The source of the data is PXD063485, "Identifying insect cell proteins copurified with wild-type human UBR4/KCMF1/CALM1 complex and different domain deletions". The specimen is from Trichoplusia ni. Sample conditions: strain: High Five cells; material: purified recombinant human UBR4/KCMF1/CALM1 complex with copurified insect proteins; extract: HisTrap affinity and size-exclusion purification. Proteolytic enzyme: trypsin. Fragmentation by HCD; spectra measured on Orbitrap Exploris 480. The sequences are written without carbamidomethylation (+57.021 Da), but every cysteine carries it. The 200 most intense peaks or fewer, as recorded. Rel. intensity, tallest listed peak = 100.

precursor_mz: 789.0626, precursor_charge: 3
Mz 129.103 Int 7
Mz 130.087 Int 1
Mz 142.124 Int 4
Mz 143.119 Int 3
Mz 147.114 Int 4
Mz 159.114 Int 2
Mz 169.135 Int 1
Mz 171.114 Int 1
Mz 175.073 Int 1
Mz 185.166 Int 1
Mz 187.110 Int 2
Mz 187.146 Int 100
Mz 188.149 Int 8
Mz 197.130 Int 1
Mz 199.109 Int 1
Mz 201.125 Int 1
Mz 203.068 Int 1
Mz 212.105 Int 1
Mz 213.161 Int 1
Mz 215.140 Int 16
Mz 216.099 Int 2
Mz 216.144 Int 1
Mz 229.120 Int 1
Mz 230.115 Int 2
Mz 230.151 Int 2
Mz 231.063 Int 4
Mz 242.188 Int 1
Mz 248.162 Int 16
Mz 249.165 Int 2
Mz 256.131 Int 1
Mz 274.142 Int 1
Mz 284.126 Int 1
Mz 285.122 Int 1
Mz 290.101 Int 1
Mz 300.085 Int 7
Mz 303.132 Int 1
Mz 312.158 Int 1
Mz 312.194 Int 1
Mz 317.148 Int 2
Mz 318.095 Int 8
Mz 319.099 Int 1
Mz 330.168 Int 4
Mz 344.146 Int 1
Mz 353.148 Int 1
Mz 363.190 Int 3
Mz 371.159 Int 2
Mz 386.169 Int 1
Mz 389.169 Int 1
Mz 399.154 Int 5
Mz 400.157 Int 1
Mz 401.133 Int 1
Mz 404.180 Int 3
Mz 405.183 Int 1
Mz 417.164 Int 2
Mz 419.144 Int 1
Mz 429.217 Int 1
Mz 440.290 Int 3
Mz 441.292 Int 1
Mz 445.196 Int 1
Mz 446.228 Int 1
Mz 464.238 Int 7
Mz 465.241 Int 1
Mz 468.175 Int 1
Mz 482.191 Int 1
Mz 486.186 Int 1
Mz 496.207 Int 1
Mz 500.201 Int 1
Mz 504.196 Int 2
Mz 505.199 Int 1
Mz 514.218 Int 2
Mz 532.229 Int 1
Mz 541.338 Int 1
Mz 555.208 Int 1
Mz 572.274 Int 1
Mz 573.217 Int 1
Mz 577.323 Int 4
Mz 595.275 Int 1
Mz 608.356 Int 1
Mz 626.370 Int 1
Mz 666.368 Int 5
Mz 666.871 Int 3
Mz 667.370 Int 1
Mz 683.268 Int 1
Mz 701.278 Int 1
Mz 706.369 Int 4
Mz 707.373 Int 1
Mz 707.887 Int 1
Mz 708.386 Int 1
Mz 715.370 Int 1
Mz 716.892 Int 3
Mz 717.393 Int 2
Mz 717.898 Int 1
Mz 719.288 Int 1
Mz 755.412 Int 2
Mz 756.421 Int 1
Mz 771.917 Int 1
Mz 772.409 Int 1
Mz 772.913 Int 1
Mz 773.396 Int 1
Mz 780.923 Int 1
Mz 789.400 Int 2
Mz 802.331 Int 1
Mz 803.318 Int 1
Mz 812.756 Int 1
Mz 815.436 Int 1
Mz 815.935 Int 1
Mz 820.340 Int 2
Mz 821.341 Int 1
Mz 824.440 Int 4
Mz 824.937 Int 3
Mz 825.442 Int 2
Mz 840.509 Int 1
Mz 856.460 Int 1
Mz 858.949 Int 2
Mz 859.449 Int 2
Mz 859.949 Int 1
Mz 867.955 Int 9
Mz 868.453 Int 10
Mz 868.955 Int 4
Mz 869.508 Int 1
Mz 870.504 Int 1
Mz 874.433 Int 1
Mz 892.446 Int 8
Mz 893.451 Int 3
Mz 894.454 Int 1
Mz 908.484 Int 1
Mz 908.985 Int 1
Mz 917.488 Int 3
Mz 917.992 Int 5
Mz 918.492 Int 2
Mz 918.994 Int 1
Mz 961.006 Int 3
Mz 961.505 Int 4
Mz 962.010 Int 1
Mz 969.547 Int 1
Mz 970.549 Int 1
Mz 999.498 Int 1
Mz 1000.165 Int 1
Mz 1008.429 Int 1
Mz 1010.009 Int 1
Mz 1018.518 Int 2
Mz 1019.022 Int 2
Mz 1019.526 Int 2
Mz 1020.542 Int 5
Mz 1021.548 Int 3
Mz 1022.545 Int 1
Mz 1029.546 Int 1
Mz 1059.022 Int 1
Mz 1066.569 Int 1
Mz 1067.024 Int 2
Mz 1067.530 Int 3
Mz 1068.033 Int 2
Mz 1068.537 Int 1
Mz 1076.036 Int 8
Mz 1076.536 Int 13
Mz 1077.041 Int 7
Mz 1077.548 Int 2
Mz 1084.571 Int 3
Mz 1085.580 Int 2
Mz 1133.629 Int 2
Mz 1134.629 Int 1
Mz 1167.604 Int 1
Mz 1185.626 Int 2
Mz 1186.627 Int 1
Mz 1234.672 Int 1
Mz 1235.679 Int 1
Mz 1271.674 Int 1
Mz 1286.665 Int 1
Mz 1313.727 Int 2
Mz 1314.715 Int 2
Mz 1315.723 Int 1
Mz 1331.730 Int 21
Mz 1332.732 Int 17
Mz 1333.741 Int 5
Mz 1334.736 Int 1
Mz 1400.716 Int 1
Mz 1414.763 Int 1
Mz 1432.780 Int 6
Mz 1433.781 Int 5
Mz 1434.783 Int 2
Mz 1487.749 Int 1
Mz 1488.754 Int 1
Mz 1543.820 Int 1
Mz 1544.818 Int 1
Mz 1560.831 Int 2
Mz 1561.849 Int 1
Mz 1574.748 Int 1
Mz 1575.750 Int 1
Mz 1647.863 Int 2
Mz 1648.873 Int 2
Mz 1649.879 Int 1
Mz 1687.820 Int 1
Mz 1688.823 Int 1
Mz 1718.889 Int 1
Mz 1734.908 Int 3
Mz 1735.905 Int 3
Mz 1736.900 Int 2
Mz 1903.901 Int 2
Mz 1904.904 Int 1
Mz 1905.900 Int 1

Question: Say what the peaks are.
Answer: 147.114 is y1 | 248.162 is y2 | 363.190 is y3 | 464.238 is y4 | 577.323 is y5 | 706.369 is y6 | 892.446 is y7 | 1020.542 is y8 | 1133.629 is y9 | 1234.672 is y10 | 1331.730 is y11 | 666.368 is y11++ | 1432.780 is y12 | 716.892 is y12++ | 1560.831 is y13 | 780.923 is y13++ | 1647.863 is y14 | 824.440 is y14++ | 1734.908 is y15 | 867.955 is y15++ | 917.488 is y16++ | 961.006 is y17++ | 1018.518 is y18++ | 1076.036 is y19++ | 215.140 is b2 | 330.168 is b3 | 445.196 is b4 | 532.229 is b5 | 129.103 is y1-H2O | 130.087 is y1-NH3 | 230.151 is y2-H2O | 446.228 is y4-H2O | 874.433 is y7-H2O | 1313.727 is y11-H2O | 1414.763 is y12-H2O | 707.887 is y12-H2O++ | 1543.820 is y13-NH3 | 771.917 is y13-H2O++ | 772.409 is y13-NH3++ | 815.436 is y14-H2O++ | 858.949 is y15-H2O++ | 859.449 is y15-NH3++ | 908.484 is y16-H2O++ | 1010.009 is y18-NH3++ | 1067.024 is y19-H2O++ | 1067.530 is y19-NH3++ | 197.130 is b2-H2O | 312.158 is b3-H2O | 514.218 is b5-H2O | 187.146 is a2 | 159.114 is int SV-CO | 171.114 is int TP-CO | 175.073 is int SS | 187.110 is int SV | 199.109 is int TP | 201.125 is int ID-CO | 203.068 is int DS | 212.105 is int QT-H2O | 216.099 is int SQ | 229.120 is int ID | 230.115 is int QT | 231.063 is int DD | 242.188 is int LK | 256.131 is int SVS-H2O | 274.142 is int SVS | 285.122 is int SSQ-H2O | 300.085 is int DDS-H2O | 303.132 is int SSQ | 312.194 is int PTL | 317.148 is int SQT | 318.095 is int DDS | 344.146 is int IDD | 389.169 is int DSVS | 404.180 is int SSQT | 417.164 is int DDSV | 429.217 is int WEI | 440.290 is int PTLK | 626.370 is int PTLKW | 755.412 is int PTLKWE | 188.149 is a2 isotope | 216.144 is b2 isotope | 249.165 is y2 isotope | 319.099 is int DDS isotope | 405.183 is int SSQT isotope | 441.292 is int PTLK isotope | 465.241 is y4 isotope | 666.871 is y11++ isotope | 667.370 is y11++ 2nd isotope | 707.373 is y6 isotope | 708.386 is y12-H2O++ isotope | 717.393 is y12++ isotope | 717.898 is y12++ 2nd isotope | 756.421 is int PTLKWE isotope | 772.913 is y13-NH3++ isotope | 815.935 is y14-H2O++ isotope | 824.937 is y14++ isotope | 825.442 is y14++ 2nd isotope | 859.949 is y15-NH3++ isotope | 868.453 is y15++ isotope | 868.955 is y15++ 2nd isotope | 893.451 is y7 isotope | 894.454 is y7 2nd isotope | 908.985 is y16-H2O++ isotope | 917.992 is y16++ isotope | 918.492 is y16++ 2nd isotope | 918.994 is y16++ 3rd isotope | 961.505 is y17++ isotope | 962.010 is y17++ 2nd isotope | 1019.022 is y18++ isotope | 1019.526 is y18++ 2nd isotope | 1021.548 is y8 isotope | 1022.545 is y8 2nd isotope | 1068.033 is y19-NH3++ isotope | 1068.537 is y19-NH3++ 2nd isotope | 1076.536 is y19++ isotope | 1077.041 is y19++ 2nd isotope | 1077.548 is y19++ 3rd isotope | 1134.629 is y9 isotope | 1235.679 is y10 isotope | 1332.732 is y11 isotope | 1333.741 is y11 2nd isotope | 1334.736 is y11 3rd isotope | 1433.781 is y12 isotope | 1434.783 is y12 2nd isotope | 1544.818 is y13-NH3 isotope | 1648.873 is y14 isotope | 1649.879 is y14 2nd isotope | 1735.905 is y15 isotope | 1736.900 is y15 2nd isotope

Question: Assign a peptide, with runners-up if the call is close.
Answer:
1. TIDDSVSSQTPTLKWEITDTK	99%

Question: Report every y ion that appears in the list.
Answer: y1, y2, y3, y4, y5, y6, y7, y8, y9, y10, y11, y12, y13, y14, y15, y16, y17, y18 and y19.

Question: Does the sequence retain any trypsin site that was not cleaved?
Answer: Yes: after K14 (1 in all).

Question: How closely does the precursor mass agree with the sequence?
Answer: The computed m/z is 789.0638; the error is therefore -1.6 ppm.